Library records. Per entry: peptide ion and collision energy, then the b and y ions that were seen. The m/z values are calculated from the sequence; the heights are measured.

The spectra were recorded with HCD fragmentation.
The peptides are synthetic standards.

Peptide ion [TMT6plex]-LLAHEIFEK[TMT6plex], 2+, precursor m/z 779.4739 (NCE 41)
Mz = 343.254; rel = 999; assignment = b1 | Mz = 376.276; rel = 669; assignment = y1 | Mz = 456.338; rel = 779; assignment = b2 | Mz = 505.318; rel = 310; assignment = y2 | Mz = 527.375; rel = 709; assignment = b3 | Mz = 608.350; rel = 60; assignment = y8^2 | Mz = 652.387; rel = 509; assignment = y3 | Mz = 664.434; rel = 290; assignment = b4 |
Mz = 765.471; rel = 559; assignment = y4 | Mz = 793.477; rel = 619; assignment = b5 | Mz = 894.513; rel = 230; assignment = y5 | Mz = 906.561; rel = 250; assignment = b6 | Mz = 1031.572; rel = 360; assignment = y6 | Mz = 1102.609; rel = 200; assignment = y7 | Mz = 1215.693; rel = 100; assignment = y8

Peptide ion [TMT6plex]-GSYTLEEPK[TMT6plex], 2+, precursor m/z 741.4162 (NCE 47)
Mz = 287.192; rel = 490; assignment = b1 | Mz = 374.224; rel = 669; assignment = b2 | Mz = 376.276; rel = 390; assignment = y1 | Mz = 473.328; rel = 999; assignment = y2 | Mz = 537.287; rel = 480; assignment = b3 | Mz = 602.371; rel = 60; assignment = y3 | Mz = 638.335; rel = 609; assignment = b4 | Mz = 731.414; rel = 50; assignment = y4 |
Mz = 751.419; rel = 230; assignment = b5 | Mz = 844.498; rel = 30; assignment = y5 | Mz = 880.461; rel = 260; assignment = b6 | Mz = 945.545; rel = 10; assignment = y6 | Mz = 1009.504; rel = 70; assignment = b7

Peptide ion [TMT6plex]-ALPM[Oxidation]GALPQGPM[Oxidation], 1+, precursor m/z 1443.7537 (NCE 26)
Mz = 263.106; rel = 30; assignment = y2 | Mz = 301.207; rel = 20; assignment = b1 | Mz = 320.127; rel = 50; assignment = y3 | Mz = 414.291; rel = 180; assignment = b2 | Mz = 511.344; rel = 20; assignment = b3 | Mz = 545.239; rel = 440; assignment = y5 | Mz = 658.323; rel = 40; assignment = y6 | Mz = 658.380; rel = 40; assignment = b4 |
Mz = 715.401; rel = 20; assignment = b5 | Mz = 786.438; rel = 200; assignment = b6 | Mz = 899.522; rel = 999; assignment = b7 | Mz = 1030.470; rel = 140; assignment = y10 | Mz = 1124.634; rel = 80; assignment = b9 | Mz = 1143.554; rel = 20; assignment = y11 | Mz = 1181.655; rel = 50; assignment = b10

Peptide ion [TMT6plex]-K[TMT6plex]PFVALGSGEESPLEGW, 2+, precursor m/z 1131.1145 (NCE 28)
Mz = 205.097; rel = 20; assignment = y1 | Mz = 391.161; rel = 50; assignment = y3 | Mz = 587.428; rel = 390; assignment = b1 | Mz = 601.298; rel = 589; assignment = y5 | Mz = 658.411; rel = 20; assignment = b9^2 | Mz = 688.330; rel = 160; assignment = y6 | Mz = 722.932; rel = 90; assignment = b10^2 | Mz = 787.453; rel = 270; assignment = b11^2 |
Mz = 830.969; rel = 659; assignment = b12^2 | Mz = 879.496; rel = 70; assignment = b13^2 | Mz = 930.618; rel = 130; assignment = b4 | Mz = 936.038; rel = 490; assignment = b14^2 | Mz = 1000.559; rel = 999; assignment = b15^2 | Mz = 1001.655; rel = 130; assignment = b5 | Mz = 1029.070; rel = 350; assignment = b16^2 | Mz = 1114.739; rel = 180; assignment = b6 |
Mz = 1147.490; rel = 40; assignment = y11 | Mz = 1171.760; rel = 50; assignment = b7 | Mz = 1258.792; rel = 60; assignment = b8 | Mz = 1260.574; rel = 30; assignment = y12 | Mz = 1444.856; rel = 70; assignment = b10 | Mz = 1573.899; rel = 110; assignment = b11 | Mz = 1660.931; rel = 200; assignment = b12 | Mz = 1674.801; rel = 20; assignment = y16

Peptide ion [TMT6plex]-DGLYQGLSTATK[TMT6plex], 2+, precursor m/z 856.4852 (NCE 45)
Mz = 345.197; rel = 779; assignment = b1 | Mz = 376.276; rel = 809; assignment = y1 | Mz = 402.219; rel = 999; assignment = b2 | Mz = 477.323; rel = 310; assignment = y2 | Mz = 515.303; rel = 929; assignment = b3 | Mz = 548.361; rel = 220; assignment = y3 | Mz = 649.408; rel = 110; assignment = y4 | Mz = 678.366; rel = 400; assignment = b4 |
Mz = 736.440; rel = 170; assignment = y5 | Mz = 806.425; rel = 270; assignment = b5 | Mz = 849.524; rel = 40; assignment = y6 | Mz = 863.446; rel = 330; assignment = b6 | Mz = 906.546; rel = 90; assignment = y7 | Mz = 976.530; rel = 80; assignment = b7 | Mz = 1034.604; rel = 50; assignment = y8 | Mz = 1063.562; rel = 50; assignment = b8 |
Mz = 1164.610; rel = 40; assignment = b9

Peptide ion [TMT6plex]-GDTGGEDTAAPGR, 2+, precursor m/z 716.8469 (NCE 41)
Mz = 175.119; rel = 380; assignment = y1 | Mz = 287.192; rel = 60; assignment = b1 | Mz = 329.193; rel = 420; assignment = y3 | Mz = 400.230; rel = 180; assignment = y4 | Mz = 402.219; rel = 599; assignment = b2 | Mz = 471.267; rel = 110; assignment = y5 | Mz = 503.266; rel = 130; assignment = b3 | Mz = 560.288; rel = 160; assignment = b4 |
Mz = 572.315; rel = 999; assignment = y6 | Mz = 617.309; rel = 200; assignment = b5 | Mz = 687.342; rel = 150; assignment = y7 | Mz = 746.352; rel = 230; assignment = b6 | Mz = 861.379; rel = 699; assignment = b7 | Mz = 930.428; rel = 110; assignment = y10 | Mz = 962.426; rel = 280; assignment = b8 | Mz = 1031.475; rel = 500; assignment = y11 |
Mz = 1033.464; rel = 330; assignment = b9 | Mz = 1104.501; rel = 190; assignment = b10 | Mz = 1146.502; rel = 60; assignment = y12

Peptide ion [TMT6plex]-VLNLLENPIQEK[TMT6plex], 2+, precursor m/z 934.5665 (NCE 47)
Mz = 329.239; rel = 999; assignment = b1 | Mz = 376.276; rel = 350; assignment = y1 | Mz = 442.323; rel = 430; assignment = b2 | Mz = 505.318; rel = 150; assignment = y2 | Mz = 556.366; rel = 789; assignment = b3 | Mz = 633.377; rel = 120; assignment = y3 | Mz = 669.450; rel = 280; assignment = b4 | Mz = 746.461; rel = 20; assignment = y4 |
Mz = 782.534; rel = 110; assignment = b5 | Mz = 843.514; rel = 100; assignment = y5 | Mz = 911.576; rel = 80; assignment = b6 | Mz = 957.557; rel = 20; assignment = y6 | Mz = 1025.619; rel = 40; assignment = b7

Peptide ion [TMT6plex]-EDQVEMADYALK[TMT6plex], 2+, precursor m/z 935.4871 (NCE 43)
Mz = 359.213; rel = 240; assignment = b1 | Mz = 376.276; rel = 509; assignment = y1 | Mz = 474.240; rel = 999; assignment = b2 | Mz = 489.360; rel = 190; assignment = y2 | Mz = 560.397; rel = 140; assignment = y3 | Mz = 602.298; rel = 539; assignment = b3 | Mz = 701.367; rel = 250; assignment = b4 | Mz = 723.460; rel = 180; assignment = y4 |
Mz = 830.409; rel = 400; assignment = b5 | Mz = 838.487; rel = 50; assignment = y5 | Mz = 909.524; rel = 30; assignment = y6 | Mz = 961.450; rel = 130; assignment = b6 | Mz = 1032.487; rel = 70; assignment = b7 | Mz = 1040.565; rel = 30; assignment = y7 | Mz = 1147.514; rel = 240; assignment = b8 | Mz = 1169.607; rel = 20; assignment = y8 |
Mz = 1310.577; rel = 40; assignment = b9 | Mz = 1381.614; rel = 30; assignment = b10